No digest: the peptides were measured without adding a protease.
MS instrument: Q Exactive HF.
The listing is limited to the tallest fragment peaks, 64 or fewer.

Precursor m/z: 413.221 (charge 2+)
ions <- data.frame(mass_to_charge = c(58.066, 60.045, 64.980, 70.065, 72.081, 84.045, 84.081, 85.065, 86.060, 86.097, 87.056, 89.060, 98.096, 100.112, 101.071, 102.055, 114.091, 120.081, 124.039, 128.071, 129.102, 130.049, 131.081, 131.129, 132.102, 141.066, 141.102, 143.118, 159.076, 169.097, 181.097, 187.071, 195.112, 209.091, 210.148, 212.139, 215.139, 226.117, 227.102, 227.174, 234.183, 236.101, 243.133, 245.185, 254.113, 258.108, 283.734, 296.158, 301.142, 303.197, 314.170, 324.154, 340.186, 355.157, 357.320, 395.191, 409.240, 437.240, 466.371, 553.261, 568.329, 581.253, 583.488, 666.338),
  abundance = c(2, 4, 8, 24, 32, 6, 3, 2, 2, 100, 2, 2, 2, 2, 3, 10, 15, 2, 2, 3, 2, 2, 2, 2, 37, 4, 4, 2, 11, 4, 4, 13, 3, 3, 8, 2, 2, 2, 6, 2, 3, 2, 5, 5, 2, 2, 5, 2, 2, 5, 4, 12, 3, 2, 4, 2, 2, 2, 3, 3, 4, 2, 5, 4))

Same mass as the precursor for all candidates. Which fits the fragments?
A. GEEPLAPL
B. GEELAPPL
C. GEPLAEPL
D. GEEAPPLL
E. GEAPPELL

E. Matched b and y ions per candidate: 2 for A, 2 for B, 2 for C, 4 for D and 7 for E.

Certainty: probable
Annotation:
- immonium P, 70.065
- immonium E-18, 84.045
- immonium L/I, 86.097
- immonium E, 102.055
- y1-18, 114.091
- y1, 132.102
- AP-28 internal, 141.102
- a2, 159.076
- AP internal, 169.097
- b2, 187.071
- PP internal, 195.112
- PE-18 internal, 209.091
- EL-28 internal, 215.139
- PE internal, 227.102
- y2-18, 227.174
- EL internal, 243.133
- y2, 245.185
- b3, 258.108
- PPE internal, 324.154
- PEL internal, 340.186
- b4, 355.157
- EAPP internal, 395.191
- PPEL internal, 437.240
- a6, 553.261
- y5, 568.329
- b6, 581.253